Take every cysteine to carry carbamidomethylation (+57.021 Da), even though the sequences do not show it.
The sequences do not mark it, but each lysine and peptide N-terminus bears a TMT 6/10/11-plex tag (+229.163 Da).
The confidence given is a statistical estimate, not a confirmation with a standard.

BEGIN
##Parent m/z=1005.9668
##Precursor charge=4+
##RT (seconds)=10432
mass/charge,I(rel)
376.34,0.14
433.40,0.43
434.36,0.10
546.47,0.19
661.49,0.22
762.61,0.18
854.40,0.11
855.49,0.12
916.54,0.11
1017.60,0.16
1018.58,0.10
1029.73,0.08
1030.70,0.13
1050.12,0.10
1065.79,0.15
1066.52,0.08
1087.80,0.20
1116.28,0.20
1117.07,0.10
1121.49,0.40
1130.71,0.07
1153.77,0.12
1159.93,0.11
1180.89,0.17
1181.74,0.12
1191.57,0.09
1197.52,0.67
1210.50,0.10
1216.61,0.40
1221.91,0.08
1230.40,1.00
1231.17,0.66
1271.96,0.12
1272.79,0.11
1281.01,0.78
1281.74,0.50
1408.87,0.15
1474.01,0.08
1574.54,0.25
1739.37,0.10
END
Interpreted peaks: 376.34 y1, 433.40 y2, 546.47 y3, 661.49 y4, 762.61 y5, 1121.49 y19²⁺, 855.49 b7, 1029.73 b18²⁺, 1065.79 b19²⁺, 1116.28 b20²⁺, 1180.89 b21²⁺, 1230.40 b22²⁺, 1281.01 b23²⁺, 1474.01 b27²⁺, 434.36 y2 iso1
Putative IDs:
* GADHSSAPPADGDDEEM[Oxidation]MATEVTPSAMAELTDLGK, low
* GADHSSAPPADGDDEEMM[Oxidation]ATEVTPSAMAELTDLGK, low
These differ only in where the modification sits.

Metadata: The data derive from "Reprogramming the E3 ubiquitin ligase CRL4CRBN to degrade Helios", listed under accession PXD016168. Sample source (organism): Homo sapiens. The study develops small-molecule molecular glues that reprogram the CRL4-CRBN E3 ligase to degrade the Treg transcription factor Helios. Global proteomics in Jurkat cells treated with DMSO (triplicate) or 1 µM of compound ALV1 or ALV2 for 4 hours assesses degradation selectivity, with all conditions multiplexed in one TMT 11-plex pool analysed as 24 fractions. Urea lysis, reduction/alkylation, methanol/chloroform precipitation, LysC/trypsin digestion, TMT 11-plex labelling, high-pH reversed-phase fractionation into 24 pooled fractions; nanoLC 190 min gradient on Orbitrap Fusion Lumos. Conditions of this sample: run type: fraction series; strain: Jurkat; material: cells; health: T-cell acute lymphoblastic leukemia cell line; time: 4 hours; tmt channels: vehicle (DMSO) x3, ALV1 1 µM, ALV2 1 µM; fraction: 18. Peptides were produced with trypsin as the protease. The instrument in this experiment was Orbitrap Fusion Lumos; ions were fragmented by CID. The fragment scans are low resolution (about ±0.5 m/z).